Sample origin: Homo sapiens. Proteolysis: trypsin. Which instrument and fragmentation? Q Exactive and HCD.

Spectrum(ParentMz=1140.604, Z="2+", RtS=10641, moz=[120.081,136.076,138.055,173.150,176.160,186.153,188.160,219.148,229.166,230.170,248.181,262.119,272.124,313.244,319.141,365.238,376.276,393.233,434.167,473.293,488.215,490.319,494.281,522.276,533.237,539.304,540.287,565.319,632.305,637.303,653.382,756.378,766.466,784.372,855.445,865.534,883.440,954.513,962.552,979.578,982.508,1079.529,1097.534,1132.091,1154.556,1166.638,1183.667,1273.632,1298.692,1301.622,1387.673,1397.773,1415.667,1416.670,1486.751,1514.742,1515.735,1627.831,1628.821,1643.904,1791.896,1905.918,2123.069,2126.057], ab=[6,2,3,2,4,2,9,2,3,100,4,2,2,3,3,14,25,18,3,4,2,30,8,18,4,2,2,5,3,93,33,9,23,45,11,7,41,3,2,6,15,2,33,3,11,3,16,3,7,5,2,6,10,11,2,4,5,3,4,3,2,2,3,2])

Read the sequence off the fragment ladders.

The precursor sits at m/z 1140.604 with charge 2+, so the neutral mass is 2279.193 Da.

Here is the y series, read from the C-terminus and starting from water plus a proton (19.018):
y1 376.276: +357.258 = K(+229.16)
y2 490.319: +114.043 = N
y3 653.382: +163.063 = Y
y4 766.466: +113.084 = L/I
y5 865.534: +99.068 = V
y6 979.578: +114.044 = N
y8 1183.667: +204.089 = tentatively F + G, order unknown
y9 1298.692: +115.025 = D
y10 1397.773: +99.081 = V
y12 1643.904: +246.131 = tentatively F + V, order unknown
Gap from the last y ion to MH+: 636.30 = a gap, not read here

b series (read from the N-terminus; start 1.007, a proton):
b1 393.233: +392.226 = Y with the terminal +229.16
b2 522.276: +129.043 = E
b3 637.303: +115.027 = D
b4 784.372: +147.069 = F
b5 883.440: +99.068 = V
b6 982.508: +99.068 = V
b7 1097.534: +115.026 = D
b8 1154.556: +57.022 = G
b9 1301.622: +147.066 = F
b10 1415.667: +114.045 = N
b11 1514.742: +99.075 = V
b12 1627.831: +113.089 = L/I
Step from the last b ion to MH+ less water: 634.36 = a gap, not read here

Peptide matched to the spectrum: (+229.16)-YEDFVVDGFNVLYNK(+229.16), computed mass 2279.188 Da. The mass differences alone cannot distinguish L from I.

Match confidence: high, 99%
Matched peaks: 376.276 y1, 490.319 y2, 653.382 y3, 766.466 y4, 865.534 y5, 979.578 y6, 1183.667 y8, 1298.692 y9, 1397.773 y10, 1643.904 y12, 393.233 b1, 522.276 b2, 637.303 b3, 784.372 b4, 883.440 b5, 982.508 b6, 1097.534 b7, 1154.556 b8, 1301.622 b9, 1415.667 b10, 1514.742 b11, 1627.831 b12, 473.293 y2-17, 962.552 y6-17, 1166.638 y8-17, 1079.529 b7-18, 365.238 a1, 494.281 a2, 756.378 a4, 855.445 a5, 954.513 a6, 1273.632 a9, 1387.673 a10, 1486.751 a11, 1132.091 precursor-17^2+, 262.119 int. FN, 272.124 int. VDG, 319.141 int. GFN, 434.167 int. DGFN, 120.081 F immonium, 136.076 Y immonium, 230.170 cleaved tag, 1416.670 b10 isotope, 1515.735 b11 isotope, 1628.821 b12 isotope